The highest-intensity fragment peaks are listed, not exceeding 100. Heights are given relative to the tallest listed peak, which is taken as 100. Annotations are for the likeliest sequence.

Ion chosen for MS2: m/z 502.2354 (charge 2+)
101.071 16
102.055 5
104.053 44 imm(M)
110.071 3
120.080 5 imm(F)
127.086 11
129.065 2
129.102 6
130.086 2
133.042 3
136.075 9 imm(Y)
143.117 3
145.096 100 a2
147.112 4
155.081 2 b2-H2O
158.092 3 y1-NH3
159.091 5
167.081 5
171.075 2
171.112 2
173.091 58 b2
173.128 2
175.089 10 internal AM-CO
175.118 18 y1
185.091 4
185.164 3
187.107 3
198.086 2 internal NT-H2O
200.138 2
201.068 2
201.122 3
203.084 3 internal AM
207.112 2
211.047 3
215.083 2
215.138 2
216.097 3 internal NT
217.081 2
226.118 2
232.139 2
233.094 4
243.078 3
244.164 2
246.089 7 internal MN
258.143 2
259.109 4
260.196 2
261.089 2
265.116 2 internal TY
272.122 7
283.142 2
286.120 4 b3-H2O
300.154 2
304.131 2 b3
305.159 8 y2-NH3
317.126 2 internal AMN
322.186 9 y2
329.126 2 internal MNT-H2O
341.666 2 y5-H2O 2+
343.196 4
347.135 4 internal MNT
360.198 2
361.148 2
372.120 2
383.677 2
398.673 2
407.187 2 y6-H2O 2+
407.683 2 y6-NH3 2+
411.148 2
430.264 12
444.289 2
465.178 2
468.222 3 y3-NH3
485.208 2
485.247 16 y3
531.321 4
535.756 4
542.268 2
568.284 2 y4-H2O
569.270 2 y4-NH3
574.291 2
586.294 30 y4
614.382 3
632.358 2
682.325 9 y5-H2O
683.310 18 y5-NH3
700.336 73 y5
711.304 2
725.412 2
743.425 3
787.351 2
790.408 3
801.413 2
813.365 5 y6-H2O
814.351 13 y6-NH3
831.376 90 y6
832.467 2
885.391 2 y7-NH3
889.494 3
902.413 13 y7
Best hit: TAMNTYFR (0.99)
Formula: C44H66N12O13S | Theoretical neutral mass: 1002.4593 Da | Precursor mass error: -3.0 ppm | Observed mass: 1002.456 Da | Stretches of unproven order: none

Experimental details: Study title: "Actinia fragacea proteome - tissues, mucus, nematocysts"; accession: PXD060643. The sample was taken from Actinia fragacea. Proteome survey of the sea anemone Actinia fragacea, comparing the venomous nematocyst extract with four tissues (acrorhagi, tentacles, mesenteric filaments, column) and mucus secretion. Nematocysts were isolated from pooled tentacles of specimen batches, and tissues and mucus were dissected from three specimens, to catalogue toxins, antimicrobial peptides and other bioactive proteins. Recorded for this sample: extract: SDT buffer protein extract, trypsin digest. The proteins underwent trypsin digestion. Run on Q Exactive HF, fragmented with HCD.